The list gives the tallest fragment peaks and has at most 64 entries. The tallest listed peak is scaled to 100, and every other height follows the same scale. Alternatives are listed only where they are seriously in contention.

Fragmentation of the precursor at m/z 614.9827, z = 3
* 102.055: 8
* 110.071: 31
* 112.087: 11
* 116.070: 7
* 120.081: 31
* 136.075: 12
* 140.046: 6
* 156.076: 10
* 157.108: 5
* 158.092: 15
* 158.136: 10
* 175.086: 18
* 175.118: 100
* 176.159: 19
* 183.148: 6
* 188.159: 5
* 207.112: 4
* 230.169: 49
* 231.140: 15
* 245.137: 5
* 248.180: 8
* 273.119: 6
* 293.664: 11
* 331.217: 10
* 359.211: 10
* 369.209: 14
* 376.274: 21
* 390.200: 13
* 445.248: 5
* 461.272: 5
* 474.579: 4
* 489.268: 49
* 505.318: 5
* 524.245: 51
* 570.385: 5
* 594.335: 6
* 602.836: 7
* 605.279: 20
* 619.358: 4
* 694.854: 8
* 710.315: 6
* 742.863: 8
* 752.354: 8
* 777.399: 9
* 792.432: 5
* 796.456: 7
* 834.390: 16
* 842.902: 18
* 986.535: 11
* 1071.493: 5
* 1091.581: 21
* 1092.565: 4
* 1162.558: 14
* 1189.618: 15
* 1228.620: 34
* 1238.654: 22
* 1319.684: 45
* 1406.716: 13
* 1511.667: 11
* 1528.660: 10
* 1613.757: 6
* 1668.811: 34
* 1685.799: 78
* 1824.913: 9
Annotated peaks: 175.12 y1+, 524.25 y4+, 752.35 y6+, 1238.65 y8+, 742.86 y10++, 359.21 b1+, 605.28 b3+, 1091.58 b5+, 602.84 b6++, 1319.68 b7+, 1406.72 b8+, 777.40 b9++, 1668.81 b10+, 157.11 y1-H2O+, 158.09 y1-NH3+, 273.12 y2-NH3+, 694.85 b8-H2O++, 331.22 a1+, 102.06 immonium E, 112.09 immonium R-NH3, 120.08 immonium F, 230.17 intact tag
Hits:
1) (+229.16)-EMDK(+229.16)EIDSFDR (99%)
Precursor mass error: +1.5 ppm
Backbone bonds with an ion: 8 of 10
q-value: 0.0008
Residues whose order the peaks leave open: M2-D3, K4-E5

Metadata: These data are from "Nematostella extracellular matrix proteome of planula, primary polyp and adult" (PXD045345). The origin of the sample is Nematostella vectensis. Experimental condition: material: decellularized mesoglea (extracellular matrix). Proteolysis: trypsin. Measured on Q Exactive.